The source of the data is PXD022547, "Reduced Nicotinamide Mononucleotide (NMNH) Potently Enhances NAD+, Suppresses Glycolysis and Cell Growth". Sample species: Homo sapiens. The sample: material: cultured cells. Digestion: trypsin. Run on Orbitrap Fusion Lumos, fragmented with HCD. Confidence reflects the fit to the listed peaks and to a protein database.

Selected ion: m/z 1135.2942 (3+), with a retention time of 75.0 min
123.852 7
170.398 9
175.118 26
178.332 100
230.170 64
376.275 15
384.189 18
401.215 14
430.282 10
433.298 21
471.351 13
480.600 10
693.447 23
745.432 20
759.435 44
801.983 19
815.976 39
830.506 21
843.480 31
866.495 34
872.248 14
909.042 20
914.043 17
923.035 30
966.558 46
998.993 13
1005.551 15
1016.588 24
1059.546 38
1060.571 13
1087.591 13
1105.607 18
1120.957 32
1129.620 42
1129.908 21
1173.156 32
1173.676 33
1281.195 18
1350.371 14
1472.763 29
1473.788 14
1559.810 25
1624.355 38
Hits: {"[+229.1629]-KIEQDTDTK[+229.1629]ITISPLQELTLYNPER": "85%", "K[+229.1629]IEQDTDTK[+229.1629]ITISPLQELTLYNPER": "5%"}
Calculated monoisotopic mass: 3402.8652 Da
Mass error: -1.3 ppm
Explained intensity: 52%
Bond coverage: 11 of 24
Protein: Insulin-like growth factor 2 mRNA-binding protein 3 (IGF2BP3, O00425)
Location: 301-325
Organism: Homo sapiens
Residues whose order the peaks leave open: K1-I2, E3-D5, T6-D7, T8-K9, P14-E17, L18-N22, P23-E24
Assigned peaks (top candidate): 175.118 [y(1)], 230.170 [tag ion], 384.189 [y(3)-NH3], 401.215 [y(3)], 471.351 [b(2)], 759.435 [b(9)²⁺], 815.976 [b(10)²⁺], 843.480 [b(5)], 866.495 [b(11)²⁺], 914.043 [b(12)-H2O²⁺], 923.035 [b(12)²⁺], 966.558 [b(13)²⁺], 1005.551 [y(8)], 1059.546 [b(7)], 1129.620 [precursor-NH3³⁺], 1173.156 [y(18)²⁺], 1281.195 [y(20)²⁺], 1472.763 [y(12)], 1559.810 [y(13)]